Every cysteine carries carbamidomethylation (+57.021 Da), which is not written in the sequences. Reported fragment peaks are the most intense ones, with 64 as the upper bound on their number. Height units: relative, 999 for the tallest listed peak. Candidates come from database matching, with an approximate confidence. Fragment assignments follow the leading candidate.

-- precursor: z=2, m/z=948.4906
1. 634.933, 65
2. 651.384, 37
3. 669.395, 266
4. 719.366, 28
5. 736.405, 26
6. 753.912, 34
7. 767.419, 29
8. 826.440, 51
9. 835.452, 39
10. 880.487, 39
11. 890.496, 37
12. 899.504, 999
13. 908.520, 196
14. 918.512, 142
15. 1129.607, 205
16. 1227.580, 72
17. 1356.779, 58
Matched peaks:
669.395 → y6
880.487 → y8
736.405 → b7
1227.580 → b11
651.384 → y6-H2O
918.512 → b9-H3PO4
1129.607 → b11-H3PO4
826.440 → b16-H3PO4++
899.504 → p-H3PO4++
Call: GRPPAEKLS(+79.97)PNPPNLTK
Match confidence: fairly confident
Theoretical neutral mass: 1894.9666 Da; Intensity explained: 79%; Protein match: SWI/SNF-related matrix-associated actin-dependent regulator of chromatin subfamily A member 4 (SMARCA4, P51532); Location: 1444-1460; Precursor neutral mass: 1894.967 Da; Order not shown by the fragments: G1-K7, L8-S9, P10-N11, P12-K17

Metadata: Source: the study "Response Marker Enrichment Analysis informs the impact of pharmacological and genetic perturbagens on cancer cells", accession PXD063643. In terms of species, the sample is from Homo sapiens. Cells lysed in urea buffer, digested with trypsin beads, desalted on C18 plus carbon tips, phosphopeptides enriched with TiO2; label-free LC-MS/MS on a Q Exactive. Conditions of this sample: strain: MV4-11; material: acute myeloid leukaemia cell line cells; health: acute myeloid leukaemia; treatment: cytarabine; dose: 2 µM; time: 24 h; extract: phosphopeptide enrichment (TiO2). Cleaved with trypsin. Instrument = Q Exactive.